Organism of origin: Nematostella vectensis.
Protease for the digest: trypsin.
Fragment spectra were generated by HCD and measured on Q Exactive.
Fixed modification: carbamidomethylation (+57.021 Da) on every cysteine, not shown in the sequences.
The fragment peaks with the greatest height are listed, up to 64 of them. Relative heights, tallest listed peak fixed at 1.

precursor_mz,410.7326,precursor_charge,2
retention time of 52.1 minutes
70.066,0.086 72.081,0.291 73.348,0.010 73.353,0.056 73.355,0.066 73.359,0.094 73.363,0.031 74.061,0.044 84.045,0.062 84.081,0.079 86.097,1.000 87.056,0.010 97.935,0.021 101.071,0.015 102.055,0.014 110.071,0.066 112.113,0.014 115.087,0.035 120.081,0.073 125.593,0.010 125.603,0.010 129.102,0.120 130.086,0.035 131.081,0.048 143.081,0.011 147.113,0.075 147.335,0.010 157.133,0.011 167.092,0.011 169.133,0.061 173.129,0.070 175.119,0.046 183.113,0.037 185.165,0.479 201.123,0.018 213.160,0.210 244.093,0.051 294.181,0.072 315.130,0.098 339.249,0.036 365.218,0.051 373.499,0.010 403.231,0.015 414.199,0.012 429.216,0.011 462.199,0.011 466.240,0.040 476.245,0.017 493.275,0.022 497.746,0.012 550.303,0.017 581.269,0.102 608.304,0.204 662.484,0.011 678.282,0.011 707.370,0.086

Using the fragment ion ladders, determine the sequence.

With m/z 410.7326 and charge 2+, the precursor has a neutral mass of 819.451 Da.

y-ion series, C-terminus onward, starting at 19.018 (water plus a proton):
y1 147.113: +128.095 = K
y2 294.181: +147.068 = F
y3 365.218: +71.037 = A
y4 493.275: +128.057 = Q
y5 608.304: +115.029 = D
y6 707.370: +99.066 = V
Last y -> MH+ (whole peptide): 113.09 = L/I

The peptide assignment is LVDQAFK, for which the calculated mass is 819.449 Da. The ladders do not distinguish L from I.

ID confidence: 99%
Fragment ions:
mz,ion
147.11,y1
294.18,y2
365.22,y3
493.28,y4
608.30,y5
707.37,y6
213.16,b2
129.10,y1-18
130.09,y1-17
476.25,y4-17
185.17,a2
244.09,DQ internal
315.13,DQA internal
414.20,VDQA internal
462.20,DQAF internal
72.08,immonium V
84.05,immonium Q-17
84.08,immonium K-17
86.10,immonium L/I
101.07,immonium Q
120.08,immonium F